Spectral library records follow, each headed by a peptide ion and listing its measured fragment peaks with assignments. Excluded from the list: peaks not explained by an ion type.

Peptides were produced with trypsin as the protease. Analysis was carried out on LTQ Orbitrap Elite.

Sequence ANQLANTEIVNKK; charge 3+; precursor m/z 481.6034
102.054 -- 69 "imm. E";
147.113 -- 86 "y1";
169.063 -- 256 "b2-NH3";
186.087 -- 377 "b2";
231.097 -- 45 "int(TE)";
269.123 -- 55 "int(ANT-H2O)";
287.135 -- 41 "int(ANT)";
297.119 -- 144 "b3-NH3";
314.146 -- 180 "b3";
372.223 -- 42 "y3-NH3";
389.251 -- 234 "y3";
407.246 -- 63 "y7-H2O++";
410.204 -- 63 "b4-NH3";
427.228 -- 92 "b4";
464.260 -- 175 "y8-H2O++";
473.270 -- 316 "y8++";
488.319 -- 418 "y4";
499.786 -- 232 "y9-H2O++";
508.790 -- 999 "y9++";
556.326 -- 84 "y10-H2O++";
565.333 -- 514 "y10++";
601.403 -- 490 "y5";
620.352 -- 692 "y11-H2O++";
629.357 -- 231 "y11++";
677.874 -- 78 "y12-NH3++";
686.381 -- 101 "y12++";
712.437 -- 42 "y6-H2O";
730.447 -- 293 "y6";
831.495 -- 275 "y7";
928.511 -- 81 "y8-NH3";
945.539 -- 262 "y8";
999.548 -- 65 "y9-NH3";
1016.574 -- 300 "y9";
1129.656 -- 62 "y10"
Match confidence: 99%

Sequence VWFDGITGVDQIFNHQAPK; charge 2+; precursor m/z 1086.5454
120.080 -- 68 "imm. F";
147.113 -- 56 "y1";
159.092 -- 112 "imm. W";
226.155 -- 78 "y2-H2O";
244.166 -- 679 "y2";
258.161 -- 411 "a2";
286.156 -- 999 "b2";
315.201 -- 319 "y3";
320.124 -- 137 "int(FDG)";
443.261 -- 163 "y4";
449.183 -- 142 "int(WFD)";
548.252 -- 129 "b4";
577.278 -- 110 "a5";
580.321 -- 223 "y5";
605.273 -- 274 "b5";
677.347 -- 77 "y12++";
690.362 -- 300 "a6";
694.365 -- 202 "y6";
718.358 -- 243 "b6";
727.873 -- 208 "y13++";
784.416 -- 66 "y14++";
801.393 -- 67 "b7-H2O";
812.928 -- 391 "y15++";
819.405 -- 107 "b7";
841.433 -- 355 "y7";
870.439 -- 212 "y16++";
876.425 -- 93 "b8";
934.964 -- 94 "y17-H2O++";
943.975 -- 576 "y17++";
975.494 -- 94 "b9";
1028.005 -- 63 "y18-H2O++";
1037.015 -- 211 "y18++";
1065.554 -- 80 "y9-NH3";
1077.539 -- 312 "precursor-H2O++";
1082.576 -- 248 "y9";
1180.576 -- 56 "y10-NH3";
1197.602 -- 516 "y10";
1296.672 -- 154 "y11";
1336.663 -- 62 "y12-NH3";
1353.694 -- 612 "y12";
1437.716 -- 95 "y13-NH3";
1454.741 -- 991 "y13";
1567.823 -- 83 "y14";
1624.845 -- 176 "y15";
1739.871 -- 137 "y16";
1886.938 -- 75 "y17"
Match confidence: 99%